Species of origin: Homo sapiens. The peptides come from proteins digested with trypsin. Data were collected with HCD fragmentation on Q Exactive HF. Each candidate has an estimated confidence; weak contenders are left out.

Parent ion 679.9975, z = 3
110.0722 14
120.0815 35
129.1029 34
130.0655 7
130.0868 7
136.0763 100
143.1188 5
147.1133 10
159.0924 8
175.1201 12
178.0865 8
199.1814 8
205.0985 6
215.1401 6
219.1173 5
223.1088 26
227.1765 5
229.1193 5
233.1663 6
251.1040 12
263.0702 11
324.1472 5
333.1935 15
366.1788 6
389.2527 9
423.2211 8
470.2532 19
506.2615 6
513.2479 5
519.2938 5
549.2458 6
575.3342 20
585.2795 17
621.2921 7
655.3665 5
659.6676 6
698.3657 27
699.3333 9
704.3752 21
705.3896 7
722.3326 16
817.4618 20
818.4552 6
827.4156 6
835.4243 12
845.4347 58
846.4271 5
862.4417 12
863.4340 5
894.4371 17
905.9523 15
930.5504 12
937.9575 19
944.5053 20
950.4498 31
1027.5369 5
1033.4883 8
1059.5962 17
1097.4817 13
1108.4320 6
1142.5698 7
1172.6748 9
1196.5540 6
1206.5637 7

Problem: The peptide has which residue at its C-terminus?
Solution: Arginine, written R.

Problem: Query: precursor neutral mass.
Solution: 2036.971 Da = 3 × (m/z − 1.00728).

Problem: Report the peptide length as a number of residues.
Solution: The peptide has 16 residues.

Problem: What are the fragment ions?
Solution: y1 +R (175.12) | y3 +TL (389.25) | y4 +W (575.33) | y5 +E (704.38) | y6 +L (817.46) | y7 +I (930.55) | y8 +E (1059.60) | y9 +L (1172.67) | y10^2 +H (655.37) | y14^2 (894.44) | y15^2 +S (937.96) | b2 +YS (251.10) | b9 (1108.43) | y14-CH4SO^2 (862.44) | y15-CH4SO^2 (905.95) | a2 (223.11) | internal DHL (366.18) | imm. H (110.07) | imm. Y (136.08) | imm. W (159.09)

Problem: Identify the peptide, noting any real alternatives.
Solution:
1. YSSM(+15.99)EDHLEILEWTLR (confidence 0.99)

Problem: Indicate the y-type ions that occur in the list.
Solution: y1, y3, y4, y5, y6, y7, y8, y9, y10, y14 and y15.